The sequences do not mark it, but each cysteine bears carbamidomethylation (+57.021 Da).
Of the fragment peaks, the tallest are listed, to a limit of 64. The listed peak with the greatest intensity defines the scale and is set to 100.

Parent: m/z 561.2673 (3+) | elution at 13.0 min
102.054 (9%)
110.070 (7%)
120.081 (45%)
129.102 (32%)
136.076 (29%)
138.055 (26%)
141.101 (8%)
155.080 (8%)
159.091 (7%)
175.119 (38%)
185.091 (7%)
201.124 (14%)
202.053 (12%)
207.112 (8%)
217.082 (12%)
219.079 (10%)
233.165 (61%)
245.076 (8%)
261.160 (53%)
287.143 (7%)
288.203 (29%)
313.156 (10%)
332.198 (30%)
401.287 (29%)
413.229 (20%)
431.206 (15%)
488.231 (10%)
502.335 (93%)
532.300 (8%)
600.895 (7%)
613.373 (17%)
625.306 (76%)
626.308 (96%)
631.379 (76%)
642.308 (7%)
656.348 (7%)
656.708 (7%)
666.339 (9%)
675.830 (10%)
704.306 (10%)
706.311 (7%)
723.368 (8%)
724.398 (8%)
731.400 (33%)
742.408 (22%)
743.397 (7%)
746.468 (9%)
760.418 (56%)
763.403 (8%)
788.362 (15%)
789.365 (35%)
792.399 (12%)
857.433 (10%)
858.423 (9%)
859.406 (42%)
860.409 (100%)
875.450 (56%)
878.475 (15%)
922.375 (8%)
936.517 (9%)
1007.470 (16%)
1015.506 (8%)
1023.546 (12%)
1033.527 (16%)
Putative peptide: AM[Oxidation]K[GG]GMGTDEETLIR
Match probability: 90%
Other contenders: AMK[GG]GM[Oxidation]GTDEETLIR 5%
The site of the modification is ambiguous.
Modifications: oxidation on M2 and a diglycine remnant of ubiquitin on K3
Precursor error: -0.6 ppm
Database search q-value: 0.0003
Organism: Mus musculus
Order taken from the database: A1-M2, K3-M5
Assigned peaks, taking the likeliest candidate: imm(E) = 102.054, b(2)-64 = 155.080, y(1) = 175.119, b(2) = 219.079, y(2) = 288.203, y(3) = 401.287, internal-K[GG]GM = 431.206, internal-K[GG]GMG = 488.231, y(4) = 502.335, y(5)-18 = 613.373, y(5) = 631.379, b(6) = 706.311, y(12)-18^2+ = 723.368, y(6)-18 = 742.408, y(6)-17 = 743.397, y(6) = 760.418, y(7)-18 = 857.433, y(7)-17 = 858.423, y(7) = 875.450, b(8) = 922.375, y(9)-18 = 1015.506, y(9) = 1033.527
Probably co-isolated: LFAYPDTHR, 2+, precursor 560.28. Ions: b(2) = 261.160, b(3) = 332.198, y(3) = 413.229, y(5) = 625.306, y(7) = 859.406

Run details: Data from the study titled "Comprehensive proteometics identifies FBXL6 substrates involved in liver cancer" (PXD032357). The material is from Mus musculus. Sample details: material: liver tissue; health: hepatocellular carcinoma. The peptides come from proteins digested with trypsin. Spectra were acquired by HCD fragmentation; the instrument was Orbitrap Fusion.